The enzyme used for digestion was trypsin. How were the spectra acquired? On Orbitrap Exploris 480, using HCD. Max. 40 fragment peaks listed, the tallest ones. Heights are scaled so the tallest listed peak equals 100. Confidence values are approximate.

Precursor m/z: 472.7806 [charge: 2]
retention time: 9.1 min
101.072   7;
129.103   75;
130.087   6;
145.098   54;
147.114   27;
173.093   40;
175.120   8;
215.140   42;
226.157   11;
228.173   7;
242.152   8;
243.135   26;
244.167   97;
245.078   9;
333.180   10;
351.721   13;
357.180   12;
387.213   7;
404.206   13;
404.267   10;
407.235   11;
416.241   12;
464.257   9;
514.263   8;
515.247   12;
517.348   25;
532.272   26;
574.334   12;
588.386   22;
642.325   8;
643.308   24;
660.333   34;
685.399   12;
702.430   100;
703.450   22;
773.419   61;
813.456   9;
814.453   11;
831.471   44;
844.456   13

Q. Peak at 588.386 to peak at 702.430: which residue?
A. A difference of 114.044 is observed; it matches asparagine (N), residue mass 114.043.

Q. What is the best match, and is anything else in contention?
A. IENAITRK
Certainty: 0.99
Close rivals: nothing close

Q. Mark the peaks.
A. 129.103 is y1-H2O, 130.087 is y1-NH3, 147.114 is y1, 215.140 is a2, 243.135 is b2, 351.721 is y6 2+, 357.180 is b3, 404.267 is y3, 407.235 is y7-H2O 2+, 416.241 is y7 2+, 517.348 is y4, 588.386 is y5, 685.399 is y6-NH3, 702.430 is y6, 813.456 is y7-H2O, 814.453 is y7-NH3, 831.471 is y7
Probable co-eluting peptide: TALQQAGEK [z=2] - 173.093 is b2, 333.180 is y3, 660.333 is y6, 773.419 is y7, 844.456 is y8